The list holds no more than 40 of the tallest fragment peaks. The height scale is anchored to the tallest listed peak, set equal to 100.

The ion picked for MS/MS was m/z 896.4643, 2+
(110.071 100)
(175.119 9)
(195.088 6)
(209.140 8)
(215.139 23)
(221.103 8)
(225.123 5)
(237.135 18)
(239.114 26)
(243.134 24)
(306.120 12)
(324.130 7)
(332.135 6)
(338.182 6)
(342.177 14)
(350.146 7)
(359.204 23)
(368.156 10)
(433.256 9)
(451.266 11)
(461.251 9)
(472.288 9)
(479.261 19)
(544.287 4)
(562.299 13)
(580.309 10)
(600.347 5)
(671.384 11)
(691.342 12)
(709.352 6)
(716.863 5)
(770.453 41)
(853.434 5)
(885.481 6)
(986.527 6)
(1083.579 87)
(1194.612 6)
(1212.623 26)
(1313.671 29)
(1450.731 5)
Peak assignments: 175.12 [y1] | 359.20 [y3] | 472.29 [y4] | 600.35 [y5] | 671.38 [y6] | 770.45 [y7] | 885.48 [y8] | 986.53 [y9] | 1083.58 [y10] | 1212.62 [y11] | 1313.67 [y12] | 1450.73 [y13] | 243.13 [b2] | 479.26 [b4] | 580.31 [b5] | 709.35 [b6] | 342.18 [y3-NH3] | 1194.61 [y11-H2O] | 716.86 [y13-H2O 2+] | 225.12 [b2-H2O] | 461.25 [b4-H2O] | 562.30 [b5-H2O] | 691.34 [b6-H2O] | 215.14 [a2] | 451.27 [a4] | 209.14 [internal-VH-CO] | 221.10 [internal-HT-H2O] | 237.14 [internal-VH] | 239.11 [internal-HT] | 338.18 [internal-VHT] | 350.15 [internal-HTE-H2O] | 368.16 [internal-HTE] | 110.07 [immonium H]
Peptide candidates:
1. ELVHTEPTDVAQLPSR (99%)
Formula: C77H126N22O27 | Calculated monoisotopic mass: 1790.9163 Da | Mass error: -1.2 ppm | Explained intensity: 92% | Bonds covered: 13 of 15 | Taxon: Homo sapiens

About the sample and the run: In terms of species, the sample is from Homo sapiens. Sample conditions: clinical group: histologically normal; time: adult; material: monocytes; extract: basic reversed-phase peptide fractionation; method: basic reversed-phase fractionation, LTQ Orbitrap Velos; fraction: 18. Dissociation method: HCD.